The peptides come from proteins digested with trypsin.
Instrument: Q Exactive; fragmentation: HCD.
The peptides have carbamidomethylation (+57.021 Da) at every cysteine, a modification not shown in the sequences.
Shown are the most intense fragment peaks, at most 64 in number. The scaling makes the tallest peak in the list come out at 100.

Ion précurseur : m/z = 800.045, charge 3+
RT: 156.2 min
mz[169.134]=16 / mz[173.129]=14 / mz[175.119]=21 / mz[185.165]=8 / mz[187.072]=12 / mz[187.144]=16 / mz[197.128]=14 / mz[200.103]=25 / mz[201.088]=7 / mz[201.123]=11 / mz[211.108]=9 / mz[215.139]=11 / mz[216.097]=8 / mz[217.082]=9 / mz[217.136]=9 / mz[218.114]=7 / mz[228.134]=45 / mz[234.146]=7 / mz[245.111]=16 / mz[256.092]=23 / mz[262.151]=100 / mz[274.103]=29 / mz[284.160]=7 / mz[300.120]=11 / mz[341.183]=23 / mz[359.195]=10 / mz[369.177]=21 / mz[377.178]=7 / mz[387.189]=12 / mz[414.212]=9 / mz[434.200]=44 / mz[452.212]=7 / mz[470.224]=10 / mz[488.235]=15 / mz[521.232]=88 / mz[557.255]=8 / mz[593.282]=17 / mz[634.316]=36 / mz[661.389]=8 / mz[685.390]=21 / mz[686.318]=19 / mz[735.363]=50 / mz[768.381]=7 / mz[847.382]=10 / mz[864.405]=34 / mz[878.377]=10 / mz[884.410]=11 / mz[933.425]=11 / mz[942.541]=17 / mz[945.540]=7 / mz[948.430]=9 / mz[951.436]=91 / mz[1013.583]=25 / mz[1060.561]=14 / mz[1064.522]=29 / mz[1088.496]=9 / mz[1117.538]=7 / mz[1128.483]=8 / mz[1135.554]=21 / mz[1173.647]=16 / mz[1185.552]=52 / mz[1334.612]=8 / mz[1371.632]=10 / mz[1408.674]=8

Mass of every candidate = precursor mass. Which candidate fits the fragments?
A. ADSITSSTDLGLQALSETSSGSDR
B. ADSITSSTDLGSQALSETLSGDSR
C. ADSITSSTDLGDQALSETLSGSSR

B, ADSITSSTDLGSQALSETLSGDSR.

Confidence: 99%
Ion assignments: 175.119 y1, 262.151 y2, 377.178 y3, 434.200 y4, 521.232 y5, 634.316 y6, 735.363 y7, 864.405 y8, 951.436 y9, 1064.522 y10, 1135.554 y11, 187.072 b2, 274.103 b3, 387.189 b4, 488.235 b5, 878.377 b9, 1334.612 b14, 847.382 y8-NH3, 933.425 y9-H2O, 1117.538 y11-H2O, 256.092 b3-H2O, 369.177 b4-H2O, 470.224 b5-H2O, 557.255 b6-H2O, 359.195 a4, 173.129 int. SI-CO, 187.144 int. IT-CO, 197.128 int. IT-H2O, 200.103 int. QA, 201.123 int. SI, 215.139 int. IT, 216.097 int. SQ, 217.082 int. TD